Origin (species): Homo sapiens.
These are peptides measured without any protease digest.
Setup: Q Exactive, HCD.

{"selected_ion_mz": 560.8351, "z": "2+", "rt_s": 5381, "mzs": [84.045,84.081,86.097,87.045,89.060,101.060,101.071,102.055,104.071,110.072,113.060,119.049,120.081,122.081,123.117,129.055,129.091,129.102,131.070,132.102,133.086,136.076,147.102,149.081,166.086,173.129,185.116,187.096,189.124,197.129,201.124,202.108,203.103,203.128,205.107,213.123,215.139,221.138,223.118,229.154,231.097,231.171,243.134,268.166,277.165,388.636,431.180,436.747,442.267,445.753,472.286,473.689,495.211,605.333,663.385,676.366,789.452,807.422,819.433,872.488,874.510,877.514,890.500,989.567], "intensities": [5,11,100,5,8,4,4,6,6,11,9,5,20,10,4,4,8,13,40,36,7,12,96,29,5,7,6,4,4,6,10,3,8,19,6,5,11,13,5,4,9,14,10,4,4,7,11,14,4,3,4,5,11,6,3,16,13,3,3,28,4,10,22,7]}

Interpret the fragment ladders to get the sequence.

Precursor record: m/z 560.8351 | charge 2+ | neutral mass 1119.656 Da.

b ions: N-terminus first, starting mass one proton (1.007):
b? 442.267: +441.260 = residues not identified by this step
b? 605.333: +163.066 = Y
b? 676.366: +71.033 = A
b? 789.452: +113.086 = L/I
b? 890.500: +101.048 = T
b? 989.567: +99.067 = V
MH+ minus water minus the last b ion: 113.09 = L/I

Together the steps give <gap 441.260>YALTVL, with each open stretch written as its mass. Each L may be isoleucine.

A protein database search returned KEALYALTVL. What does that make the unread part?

KEAL accounts for the 441.260 gap (calc. 441.259).
Its calculated mass is 1119.654 Da, and the precursor gives 1119.656.

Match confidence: very high
Annotation: y1 (132.102); y2 (231.171); b4 (442.267); b5 (605.333); b6 (676.366); b7 (789.452); b8 (890.500); b8^2 (445.753); b9 (989.567); b8-H2O (872.488); b8-H2O^2 (436.747); E-H2O immonium (84.045); K-NH3 immonium (84.081); L/I immonium (86.097); E immonium (102.055); Y immonium (136.076)